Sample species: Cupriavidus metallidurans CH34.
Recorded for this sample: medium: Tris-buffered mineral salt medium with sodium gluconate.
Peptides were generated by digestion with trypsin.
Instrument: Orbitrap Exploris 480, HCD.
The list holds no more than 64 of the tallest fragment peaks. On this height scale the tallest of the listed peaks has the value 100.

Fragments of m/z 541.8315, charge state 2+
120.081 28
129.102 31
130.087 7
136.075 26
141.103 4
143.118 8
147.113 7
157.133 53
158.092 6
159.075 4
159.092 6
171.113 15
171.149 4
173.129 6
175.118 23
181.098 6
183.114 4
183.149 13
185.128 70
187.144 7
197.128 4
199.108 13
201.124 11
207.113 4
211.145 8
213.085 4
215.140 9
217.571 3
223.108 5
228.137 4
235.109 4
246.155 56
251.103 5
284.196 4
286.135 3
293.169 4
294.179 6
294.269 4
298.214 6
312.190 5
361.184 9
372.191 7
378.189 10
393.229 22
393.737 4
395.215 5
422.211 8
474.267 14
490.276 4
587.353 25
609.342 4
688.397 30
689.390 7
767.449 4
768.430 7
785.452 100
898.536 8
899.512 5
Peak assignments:
175.118: y(1) +R
246.155: y(2) +A
361.184: y(3) +D
474.267: y(4) +L
587.353: y(5) +I
294.179: y(5)^2
688.397: y(6) +T
785.452: y(7) +P
393.229: y(7)^2
898.536: y(8) +L
185.128: b(2) +AL
298.214: b(3) +L
158.092: y(1)-NH3
767.449: y(7)-H2O
768.430: y(7)-NH3
157.133: a(2)
171.113: internal-PT-CO
181.098: internal-PT-H2O
183.149: internal-LP-CO
187.144: internal-TI-CO
197.128: internal-TI-H2O
199.108: internal-PT
211.145: internal-LP
215.140: internal-TI
312.190: internal-LPT
Putative peptide: ALLPTILDAR (99%)
Mass error: -1.0 ppm
Backbone bonds with an ion: 8 of 9
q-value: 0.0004
Source protein: Acetylornithine deacetylase (argE1, Q1LLZ1)
Organism: Cupriavidus metallidurans
Precursor neutral mass: 1081.648 Da
Specificity: one end was not made by the enzyme